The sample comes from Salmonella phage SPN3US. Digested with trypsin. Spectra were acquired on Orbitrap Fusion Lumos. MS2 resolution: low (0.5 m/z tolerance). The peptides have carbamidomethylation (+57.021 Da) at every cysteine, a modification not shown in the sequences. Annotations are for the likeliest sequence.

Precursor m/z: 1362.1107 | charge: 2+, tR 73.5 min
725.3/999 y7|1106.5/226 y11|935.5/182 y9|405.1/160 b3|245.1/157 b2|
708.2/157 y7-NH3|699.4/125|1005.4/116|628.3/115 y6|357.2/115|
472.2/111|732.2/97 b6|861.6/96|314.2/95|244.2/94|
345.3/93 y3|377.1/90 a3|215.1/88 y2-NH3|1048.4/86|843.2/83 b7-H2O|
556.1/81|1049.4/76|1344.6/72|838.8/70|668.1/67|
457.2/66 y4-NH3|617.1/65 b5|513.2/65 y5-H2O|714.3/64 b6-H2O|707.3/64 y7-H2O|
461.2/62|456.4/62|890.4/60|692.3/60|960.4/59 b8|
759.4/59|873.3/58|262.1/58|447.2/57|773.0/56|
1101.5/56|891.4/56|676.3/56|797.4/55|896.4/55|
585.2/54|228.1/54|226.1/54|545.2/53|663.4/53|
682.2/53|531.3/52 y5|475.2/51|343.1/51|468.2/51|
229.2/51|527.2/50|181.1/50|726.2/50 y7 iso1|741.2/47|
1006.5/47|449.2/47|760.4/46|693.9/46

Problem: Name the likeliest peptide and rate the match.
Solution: PM(+15.99)CPDDEVWVADADGNPLPPGEIGR
Certainty: secure

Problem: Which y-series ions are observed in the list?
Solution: y3, y5, y6, y7, y9 and y11.

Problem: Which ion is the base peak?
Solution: The ion y7 accounts for m/z 725.3: the last 7 residues (PPGEIGR), charge 1+.

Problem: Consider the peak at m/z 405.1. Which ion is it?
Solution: That peak, m/z 405.1, is b3: the first 3 residues (PMC), charge 1+.